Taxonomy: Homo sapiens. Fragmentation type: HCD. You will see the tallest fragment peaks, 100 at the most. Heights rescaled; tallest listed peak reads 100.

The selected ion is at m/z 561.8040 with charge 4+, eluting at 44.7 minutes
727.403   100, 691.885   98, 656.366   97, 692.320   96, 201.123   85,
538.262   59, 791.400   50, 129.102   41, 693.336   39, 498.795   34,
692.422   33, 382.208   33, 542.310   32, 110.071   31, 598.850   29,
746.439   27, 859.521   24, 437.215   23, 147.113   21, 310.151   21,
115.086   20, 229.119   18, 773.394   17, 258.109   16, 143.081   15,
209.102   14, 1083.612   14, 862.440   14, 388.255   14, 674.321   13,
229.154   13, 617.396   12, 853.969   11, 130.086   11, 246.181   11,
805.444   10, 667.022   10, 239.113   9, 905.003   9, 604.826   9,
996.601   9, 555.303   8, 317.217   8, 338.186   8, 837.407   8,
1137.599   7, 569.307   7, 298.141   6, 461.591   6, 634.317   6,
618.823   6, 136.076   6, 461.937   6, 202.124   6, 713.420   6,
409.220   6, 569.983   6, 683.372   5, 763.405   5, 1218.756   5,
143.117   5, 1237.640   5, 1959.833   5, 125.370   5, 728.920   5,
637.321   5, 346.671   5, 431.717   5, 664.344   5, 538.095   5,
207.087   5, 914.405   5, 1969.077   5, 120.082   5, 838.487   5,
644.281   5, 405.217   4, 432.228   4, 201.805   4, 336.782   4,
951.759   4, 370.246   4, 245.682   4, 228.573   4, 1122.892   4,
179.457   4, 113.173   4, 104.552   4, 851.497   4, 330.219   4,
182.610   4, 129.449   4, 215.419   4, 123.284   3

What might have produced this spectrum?
1. DIAHTPGVAADLSHIETKAAVK (confident)

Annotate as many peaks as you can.
110.07 -> imm. H, 115.09 -> AA-CO internal, 129.10 -> y1-H2O, 130.09 -> y1-NH3, 143.08 -> AA internal, 147.11 -> y1, 201.12 -> a2, 209.10 -> AH internal, 229.12 -> b2, 229.15 -> y2-NH3, 239.11 -> HT internal, 246.18 -> y2, 258.11 -> AAD internal, 310.15 -> AHT internal, 317.22 -> y3, 346.67 -> b7^2, 370.25 -> y4-H2O, 388.26 -> y4, 409.22 -> a4, 431.72 -> b9^2, 437.22 -> b4, 461.59 -> y13^3, 498.80 -> y9^2, 538.26 -> b5, 542.31 -> y10^2, 598.85 -> y11^2, 617.40 -> y6, 656.37 -> y12^2, 667.02 -> b20^3, 674.32 -> b7-H2O, 683.37 -> y13-NH3^2, 691.89 -> y13^2, 693.34 -> b14^2, 727.40 -> y14^2, 746.44 -> y7, 763.41 -> a8, 773.39 -> b8-H2O, 791.40 -> b8, 805.44 -> y16^2, 853.97 -> y17^2, 859.52 -> y8, 862.44 -> b9, 1083.61 -> y10

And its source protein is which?
Malate dehydrogenase, mitochondrial (MDH2, P40926), residues 57 to 78.

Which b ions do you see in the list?
b2, b4, b5, b7, b8, b9, b14 and b20.

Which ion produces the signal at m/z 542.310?
Assignment for m/z 542.310: y10^2, i.e. the last 10 residues (SHIETKAAVK), charge 2+.